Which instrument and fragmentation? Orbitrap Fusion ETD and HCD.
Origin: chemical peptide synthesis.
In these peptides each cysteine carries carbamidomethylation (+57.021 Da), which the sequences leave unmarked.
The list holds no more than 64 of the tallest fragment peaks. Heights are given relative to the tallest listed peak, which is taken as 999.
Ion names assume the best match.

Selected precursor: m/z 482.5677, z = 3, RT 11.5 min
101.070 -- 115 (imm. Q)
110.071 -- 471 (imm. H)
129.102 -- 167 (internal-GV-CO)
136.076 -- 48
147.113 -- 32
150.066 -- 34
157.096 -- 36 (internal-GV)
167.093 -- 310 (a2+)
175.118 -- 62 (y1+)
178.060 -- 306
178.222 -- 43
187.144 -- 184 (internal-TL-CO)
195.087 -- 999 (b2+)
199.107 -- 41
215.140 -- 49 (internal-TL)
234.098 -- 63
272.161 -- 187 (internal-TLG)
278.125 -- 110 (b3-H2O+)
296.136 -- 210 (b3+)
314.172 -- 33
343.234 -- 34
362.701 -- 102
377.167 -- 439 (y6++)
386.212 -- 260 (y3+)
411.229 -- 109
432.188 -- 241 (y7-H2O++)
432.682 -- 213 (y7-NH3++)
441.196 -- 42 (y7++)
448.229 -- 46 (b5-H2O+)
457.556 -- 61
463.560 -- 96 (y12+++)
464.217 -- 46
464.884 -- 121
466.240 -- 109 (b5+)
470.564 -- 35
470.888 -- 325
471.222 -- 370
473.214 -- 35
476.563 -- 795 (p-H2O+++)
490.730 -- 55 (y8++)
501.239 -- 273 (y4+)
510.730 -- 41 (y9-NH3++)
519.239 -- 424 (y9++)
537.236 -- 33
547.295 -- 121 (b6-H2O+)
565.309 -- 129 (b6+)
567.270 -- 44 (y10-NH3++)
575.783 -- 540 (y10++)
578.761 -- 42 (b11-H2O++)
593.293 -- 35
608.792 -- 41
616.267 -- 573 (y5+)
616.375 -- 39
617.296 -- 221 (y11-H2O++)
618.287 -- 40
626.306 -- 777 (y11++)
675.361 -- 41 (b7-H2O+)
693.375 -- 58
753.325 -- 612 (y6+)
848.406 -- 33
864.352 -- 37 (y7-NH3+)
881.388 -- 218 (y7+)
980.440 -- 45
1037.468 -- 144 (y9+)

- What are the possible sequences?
  GHTLGVQHDDNPR
Confidence in the match: 0.99